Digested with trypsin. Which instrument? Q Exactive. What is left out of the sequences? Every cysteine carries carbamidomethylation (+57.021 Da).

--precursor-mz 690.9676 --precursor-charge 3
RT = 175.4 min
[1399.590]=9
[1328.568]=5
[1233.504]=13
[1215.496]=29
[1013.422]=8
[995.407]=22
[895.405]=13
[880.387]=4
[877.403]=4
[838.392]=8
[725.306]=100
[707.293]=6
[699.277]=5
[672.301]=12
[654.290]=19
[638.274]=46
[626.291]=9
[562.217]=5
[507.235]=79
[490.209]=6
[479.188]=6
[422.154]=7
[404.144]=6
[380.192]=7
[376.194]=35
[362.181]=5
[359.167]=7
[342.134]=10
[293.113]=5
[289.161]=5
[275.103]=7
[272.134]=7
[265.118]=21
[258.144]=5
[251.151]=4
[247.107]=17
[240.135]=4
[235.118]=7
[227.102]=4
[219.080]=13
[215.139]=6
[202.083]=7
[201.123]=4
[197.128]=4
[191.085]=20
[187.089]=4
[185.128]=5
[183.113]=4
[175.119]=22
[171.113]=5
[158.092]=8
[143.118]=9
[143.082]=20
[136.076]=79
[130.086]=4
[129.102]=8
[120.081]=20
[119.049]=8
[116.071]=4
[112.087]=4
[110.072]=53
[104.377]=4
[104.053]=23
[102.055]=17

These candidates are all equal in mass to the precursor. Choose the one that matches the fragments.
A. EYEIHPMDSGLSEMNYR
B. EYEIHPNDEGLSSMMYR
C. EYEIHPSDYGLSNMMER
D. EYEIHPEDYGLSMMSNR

Option D: EYEIHPEDYGLSMMSNR. Totals of matched b and y ions: 5 for A, 6 for B, 7 for C and 14 for D.

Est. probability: 0.99
Peak labels:
- a1, 102.06
- Imm-M, 104.05
- Imm-H, 110.07
- Imm-R-NH3, 112.09
- Imm-Y, 136.08
- GL-CO internal, 143.12
- y1-NH3, 158.09
- GL internal, 171.11
- y1, 175.12
- LS-H2O internal, 183.11
- SM-CO internal, 191.09
- LS internal, 201.12
- SN internal, 202.08
- SM internal, 219.08
- PE internal, 227.10
- HP internal, 235.12
- GLS-H2O internal, 240.14
- IH internal, 251.15
- GLS internal, 258.14
- a2, 265.12
- y2-NH3, 272.13
- b2-H2O, 275.10
- y2, 289.16
- b2, 293.11
- y3-NH3, 359.17
- EIH-H2O internal, 362.18
- y3, 376.19
- EIH internal, 380.19
- b3-H2O, 404.14
- b3, 422.15
- HPED internal, 479.19
- y4-NH3, 490.21
- y4, 507.24
- PEDYG internal, 562.22
- y5, 638.27
- b5-H2O, 654.29
- b5, 672.30
- y6-H2O, 707.29
- y6, 725.31
- y7, 838.39
- y8-H2O, 877.40
- b7-H2O, 880.39
- y8, 895.41
- b8-H2O, 995.41
- b8, 1013.42
- b10-H2O, 1215.50
- b10, 1233.50
- b11-H2O, 1328.57
- y12, 1399.59